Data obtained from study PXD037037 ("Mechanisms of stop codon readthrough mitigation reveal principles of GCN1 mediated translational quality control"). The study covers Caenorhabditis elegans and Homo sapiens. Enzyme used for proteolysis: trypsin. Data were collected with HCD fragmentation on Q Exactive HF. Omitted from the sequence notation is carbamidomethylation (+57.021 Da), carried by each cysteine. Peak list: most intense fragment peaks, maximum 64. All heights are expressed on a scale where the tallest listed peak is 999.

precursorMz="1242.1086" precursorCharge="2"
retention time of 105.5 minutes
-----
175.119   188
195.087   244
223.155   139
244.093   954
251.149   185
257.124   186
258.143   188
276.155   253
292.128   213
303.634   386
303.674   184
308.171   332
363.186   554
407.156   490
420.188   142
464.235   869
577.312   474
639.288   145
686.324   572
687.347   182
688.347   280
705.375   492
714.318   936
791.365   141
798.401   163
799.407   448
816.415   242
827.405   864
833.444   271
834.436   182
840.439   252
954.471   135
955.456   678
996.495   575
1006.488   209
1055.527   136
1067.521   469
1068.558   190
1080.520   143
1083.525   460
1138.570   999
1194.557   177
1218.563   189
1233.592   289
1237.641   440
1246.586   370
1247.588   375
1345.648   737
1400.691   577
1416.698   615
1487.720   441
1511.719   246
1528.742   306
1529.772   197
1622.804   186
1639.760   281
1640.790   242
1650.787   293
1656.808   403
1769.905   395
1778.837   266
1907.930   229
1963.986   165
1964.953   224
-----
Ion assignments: y2 +EK at 276.16 | y3 +S at 363.19 | y4 +T at 464.24 | y5 +L at 577.31 | y6 +Q at 705.38 | y7 +Q at 833.44 | y8 +Y at 996.50 | y9 +A at 1067.52 | y10 +A at 1138.57 | y11 +V at 1237.64 | y12 +Y at 1400.69 | y13 +Q at 1528.74 | y14 +Q at 1656.81 | y15 +L at 1769.91 | y17 +GH at 1963.99 | b2 +DQ at 244.09 | b3 +Y at 407.16 | b6 +LGH at 714.32 | b7 +L at 827.41 | b8 +Q at 955.46 | b9 +Q at 1083.53 | b10 +Y at 1246.59 | b11 +V at 1345.65 | b12 +A at 1416.70 | b13 +A at 1487.72 | b14 +Y at 1650.79 | b15 +Q at 1778.84 | y2-18 at 258.14 | y6-17 at 688.35 | y7-17 at 816.42 | y13-17 at 1511.72 | a6 at 686.32 | a7 at 799.41 | a9 at 1055.53 | p-17(2+) at 1233.59 | int(GH) at 195.09 | int(HL-28) at 223.16 | int(HL) at 251.15 | int(QQ) at 257.12 | int(QY) at 292.13 | int(LGH) at 308.17 | int(QQY) at 420.19 | b10 iso1 at 1247.59
Hits:
1) DQYLGHLQQYVAAYQQLTSEK (prob. 0.99)
Formula: C111H167N29O36
Theoretical neutral mass: 2482.2129 Da
Precursor mass error: -4.1 ppm
Organism: Homo sapiens
Precursor neutral mass: 2482.203 Da
Residues the ladder does not order: D1-Q2, G5-H6, E20-K21